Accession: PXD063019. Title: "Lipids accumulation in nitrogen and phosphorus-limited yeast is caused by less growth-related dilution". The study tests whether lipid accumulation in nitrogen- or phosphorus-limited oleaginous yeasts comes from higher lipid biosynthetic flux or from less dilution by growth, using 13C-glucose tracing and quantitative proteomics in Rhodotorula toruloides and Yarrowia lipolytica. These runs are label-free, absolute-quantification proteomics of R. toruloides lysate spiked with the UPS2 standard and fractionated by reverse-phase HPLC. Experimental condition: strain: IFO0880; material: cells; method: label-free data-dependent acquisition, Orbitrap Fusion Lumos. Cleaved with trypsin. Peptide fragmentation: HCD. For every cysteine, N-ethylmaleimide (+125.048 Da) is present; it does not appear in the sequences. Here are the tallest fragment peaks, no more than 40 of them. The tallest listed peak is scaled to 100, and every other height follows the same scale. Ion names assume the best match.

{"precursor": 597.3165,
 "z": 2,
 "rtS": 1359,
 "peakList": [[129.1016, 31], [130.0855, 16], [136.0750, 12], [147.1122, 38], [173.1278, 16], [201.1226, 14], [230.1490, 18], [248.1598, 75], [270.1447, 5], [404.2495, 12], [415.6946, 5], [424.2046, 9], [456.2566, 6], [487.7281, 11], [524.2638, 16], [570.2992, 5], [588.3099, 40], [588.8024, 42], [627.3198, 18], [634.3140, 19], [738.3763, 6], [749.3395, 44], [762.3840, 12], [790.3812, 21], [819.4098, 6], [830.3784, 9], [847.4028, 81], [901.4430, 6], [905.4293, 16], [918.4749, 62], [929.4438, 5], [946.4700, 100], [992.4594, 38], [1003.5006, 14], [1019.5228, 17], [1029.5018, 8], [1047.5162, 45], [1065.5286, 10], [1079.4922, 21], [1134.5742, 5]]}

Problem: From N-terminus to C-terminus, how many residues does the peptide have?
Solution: Length: 11 residues.

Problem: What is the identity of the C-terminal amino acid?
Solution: K, that is, lysine.

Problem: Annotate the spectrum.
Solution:
- 129.1016: y1-H2O
- 130.0855: y1-NH3
- 136.0750: imm Y
- 147.1122: y1
- 230.1490: y2-H2O
- 248.1598: y2
- 404.2495: y4
- 415.6946: b8-NH3(2+)
- 424.2046: b8(2+)
- 456.2566: b4
- 524.2638: b10(2+)
- 570.2992: b5
- 588.3099: precursor-H2O(2+)
- 588.8024: precursor-NH3(2+)
- 627.3198: b6
- 738.3763: y7
- 762.3840: a7
- 790.3812: b7
- 819.4098: a8
- 830.3784: b8-NH3
- 847.4028: b8
- 918.4749: a9
- 929.4438: b9-NH3
- 946.4700: b9
- 1019.5228: y10-H2O
- 1029.5018: b10-H2O
- 1047.5162: b10

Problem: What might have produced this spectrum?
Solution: RLGENGYGVTK 0.99
Likely interfering peptide: LSSGVDTQTER/2 at m/z 596.79, with b2 201.1226, y5 634.3140, y6 749.3395, y8 905.4293, y9 992.4594, y10 1079.4922